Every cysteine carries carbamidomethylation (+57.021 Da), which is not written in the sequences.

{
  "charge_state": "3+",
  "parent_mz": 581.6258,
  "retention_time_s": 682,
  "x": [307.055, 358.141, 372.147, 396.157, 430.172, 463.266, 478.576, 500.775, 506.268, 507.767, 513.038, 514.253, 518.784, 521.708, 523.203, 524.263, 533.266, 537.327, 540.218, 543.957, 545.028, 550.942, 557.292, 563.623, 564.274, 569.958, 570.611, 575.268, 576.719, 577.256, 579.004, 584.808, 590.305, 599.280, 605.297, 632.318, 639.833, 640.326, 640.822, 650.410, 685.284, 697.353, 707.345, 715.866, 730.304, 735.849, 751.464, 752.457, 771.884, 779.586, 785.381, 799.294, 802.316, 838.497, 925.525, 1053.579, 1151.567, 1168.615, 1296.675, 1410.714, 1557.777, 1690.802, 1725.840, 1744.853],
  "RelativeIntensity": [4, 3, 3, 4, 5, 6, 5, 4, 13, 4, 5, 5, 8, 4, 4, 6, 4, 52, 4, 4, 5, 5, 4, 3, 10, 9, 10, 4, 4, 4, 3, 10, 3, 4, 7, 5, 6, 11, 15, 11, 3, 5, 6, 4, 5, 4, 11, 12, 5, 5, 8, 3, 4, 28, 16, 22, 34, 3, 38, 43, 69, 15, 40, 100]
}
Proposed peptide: GQFNQDQSSTLPHKR, 99%
Elemental formula: C73H115N25O25 | Theoretical neutral mass: 1741.8496 Da | Precursor mass error: +3.4 ppm | Explained intensity: 52% | Bonds covered: 10 of 14 | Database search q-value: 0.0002 | Neutral mass: 1741.856 Da
Fragment annotation:
1557.777,y13+
537.327,y4+
1410.714,y12+
1296.675,y11+
1151.567,y10-NH3+
838.497,y7+
1053.579,y9+
925.525,y8+
640.822,y11-NH3++ iso1
751.464,y6+
650.410,y5+
640.326,y11-NH3++
584.808,y10++
518.784,y9-NH3++
463.266,y8++
639.833,y11-H2O++
430.172,b4-NH3+
697.353,y12-NH3++
575.268,b5+
1168.615,y10+

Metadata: In terms of species, the sample is from Adineta vaga. Experimental condition: material: whole animal soluble protein extract. The enzyme used for digestion was trypsin. Tandem mass spectra were obtained on timsTOF Pro.